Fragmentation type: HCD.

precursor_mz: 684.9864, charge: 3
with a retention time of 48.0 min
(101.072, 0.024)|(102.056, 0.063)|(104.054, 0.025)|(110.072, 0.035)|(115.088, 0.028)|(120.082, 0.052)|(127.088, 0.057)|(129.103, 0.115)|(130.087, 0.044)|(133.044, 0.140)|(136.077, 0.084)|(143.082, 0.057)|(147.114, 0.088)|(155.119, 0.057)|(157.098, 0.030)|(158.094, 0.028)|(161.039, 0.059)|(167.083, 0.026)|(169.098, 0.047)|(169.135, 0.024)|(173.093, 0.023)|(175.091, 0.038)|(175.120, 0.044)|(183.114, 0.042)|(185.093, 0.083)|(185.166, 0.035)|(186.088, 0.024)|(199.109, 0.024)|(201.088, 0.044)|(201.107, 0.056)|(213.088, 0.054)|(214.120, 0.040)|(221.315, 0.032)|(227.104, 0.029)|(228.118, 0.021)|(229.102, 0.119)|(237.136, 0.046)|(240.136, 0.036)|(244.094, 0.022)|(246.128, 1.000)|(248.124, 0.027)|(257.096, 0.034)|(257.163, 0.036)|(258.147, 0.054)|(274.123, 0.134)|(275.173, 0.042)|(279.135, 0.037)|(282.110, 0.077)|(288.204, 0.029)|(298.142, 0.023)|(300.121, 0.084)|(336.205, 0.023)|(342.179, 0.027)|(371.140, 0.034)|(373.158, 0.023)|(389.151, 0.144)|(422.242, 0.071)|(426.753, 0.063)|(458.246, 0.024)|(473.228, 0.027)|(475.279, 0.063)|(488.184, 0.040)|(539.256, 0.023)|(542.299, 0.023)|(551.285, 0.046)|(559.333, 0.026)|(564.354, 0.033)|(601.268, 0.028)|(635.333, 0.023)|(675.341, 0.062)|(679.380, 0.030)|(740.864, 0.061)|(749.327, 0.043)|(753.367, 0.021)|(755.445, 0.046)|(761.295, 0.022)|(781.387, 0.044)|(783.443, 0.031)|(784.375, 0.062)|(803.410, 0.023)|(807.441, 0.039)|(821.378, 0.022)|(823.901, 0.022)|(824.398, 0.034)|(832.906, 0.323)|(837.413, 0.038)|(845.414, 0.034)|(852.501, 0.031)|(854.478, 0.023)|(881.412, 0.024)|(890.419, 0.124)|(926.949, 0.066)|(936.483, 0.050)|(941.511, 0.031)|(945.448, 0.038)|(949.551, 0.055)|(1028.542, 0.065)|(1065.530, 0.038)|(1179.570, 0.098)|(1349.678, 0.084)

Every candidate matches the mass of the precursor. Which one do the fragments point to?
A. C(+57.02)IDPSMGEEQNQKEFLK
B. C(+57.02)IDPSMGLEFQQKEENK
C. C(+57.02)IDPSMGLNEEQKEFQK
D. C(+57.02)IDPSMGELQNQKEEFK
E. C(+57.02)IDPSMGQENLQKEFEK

C(+57.02)IDPSMGLNEEQKEFQK, choice C.

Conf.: 0.99
Peaks accounted for: imm(Q) 101.07 | imm(E) 102.06 | imm(M) 104.05 | imm(F) 120.08 | y1-H2O 129.10 | y1-NH3 130.09 | a1 133.04 | y1 147.11 | internal PS-CO 157.10 | internal PS-H2O 167.08 | internal PS 185.09 | internal DP 213.09 | internal NE 244.09 | a2 246.13 | y2-H2O 257.16 | y2-NH3 258.15 | b2 274.12 | y2 275.17 | internal DPS-H2O 282.11 | internal DPS 300.12 | b3-H2O 371.14 | internal PSMG 373.16 | b3 389.15 | y3 422.24 | y4 551.29 | y11^2+ 675.34 | y5 679.38 | y12^2+ 740.86 | b7 761.30 | y13^2+ 784.38 | y6 807.44 | y14-H2O^2+ 823.90 | y14-NH3^2+ 824.40 | y14^2+ 832.91 | y15-H2O^2+ 881.41 | y15^2+ 890.42 | y7 936.48 | y8 1065.53 | y9 1179.57 | y11 1349.68